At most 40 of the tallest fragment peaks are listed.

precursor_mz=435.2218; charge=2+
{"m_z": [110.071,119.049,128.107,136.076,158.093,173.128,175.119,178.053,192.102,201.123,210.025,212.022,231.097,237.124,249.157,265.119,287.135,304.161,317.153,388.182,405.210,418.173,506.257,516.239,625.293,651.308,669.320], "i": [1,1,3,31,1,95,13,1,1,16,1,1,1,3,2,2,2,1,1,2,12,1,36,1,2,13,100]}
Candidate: SLYTTER, 99%
Modifications: none
Elemental formula: C37H60N10O14
Mass error: +0.0 ppm
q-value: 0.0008
Neutral mass: 868.429 Da
Specificity: one end was not made by the enzyme
Ion assignments:
m/z 669.320: y5
m/z 173.128: a2
m/z 506.257: y4
m/z 136.076: Y immonium
m/z 201.123: b2
m/z 651.308: y5-18
m/z 175.119: y1
m/z 405.210: y3
m/z 237.124: internal-YT-28
m/z 265.119: internal-YT
m/z 388.182: y3-17
m/z 287.135: y2-17
m/z 304.161: y2
m/z 158.093: y1-17
m/z 231.097: internal-TE

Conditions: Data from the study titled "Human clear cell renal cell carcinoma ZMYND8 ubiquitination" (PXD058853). The sample originates from Homo sapiens. Recorded for this sample: strain: HEK293T; material: cell lysate immunoprecipitate; genotype: overexpression of tagged ZMYND8, ubiquitin and SPOP. Peptides were produced with trypsin as the protease. Instrument | LTQ Orbitrap Elite. Fragment peaks have been charge-reduced to 1+ wherever their charge could be determined.